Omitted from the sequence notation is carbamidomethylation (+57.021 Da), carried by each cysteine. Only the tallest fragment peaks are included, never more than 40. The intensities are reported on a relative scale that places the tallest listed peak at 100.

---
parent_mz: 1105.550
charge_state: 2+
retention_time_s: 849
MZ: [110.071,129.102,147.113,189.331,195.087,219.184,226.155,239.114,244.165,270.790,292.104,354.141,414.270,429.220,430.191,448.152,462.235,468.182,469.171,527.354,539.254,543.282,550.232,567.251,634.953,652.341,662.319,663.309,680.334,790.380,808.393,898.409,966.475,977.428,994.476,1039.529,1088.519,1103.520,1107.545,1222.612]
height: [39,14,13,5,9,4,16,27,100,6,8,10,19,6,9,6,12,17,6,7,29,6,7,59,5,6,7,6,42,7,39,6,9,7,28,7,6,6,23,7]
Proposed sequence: HTDNVIQWLNAM[Oxidation]DEIGLPK
Certainty: high
Mods: oxidation on M12 | Formula: C97H152N26O31S | Theoretical neutral mass: 2209.0838 Da | Explained intensity: 79%
Interpreted peaks: immonium H at 110.071, y1-18 at 129.102, y1 at 147.113, y2-18 at 226.155, b2 at 239.114, y2 at 244.165, b3 at 354.141, y4 at 414.270, int(TDNV) at 430.191, int(NAM[Oxidation]D) at 448.152, b4 at 468.182, y5 at 527.354, a5 at 539.254, b5 at 567.251, a6 at 652.341, b6-18 at 662.319, b6-17 at 663.309, b6 at 680.334, b7-18 at 790.380, b7 at 808.393, a8 at 966.475, b8 at 994.476

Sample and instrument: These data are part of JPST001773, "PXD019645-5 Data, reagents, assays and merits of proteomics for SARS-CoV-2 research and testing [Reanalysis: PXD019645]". Digestion: trypsin. Analysis was carried out on Orbitrap Fusion Lumos.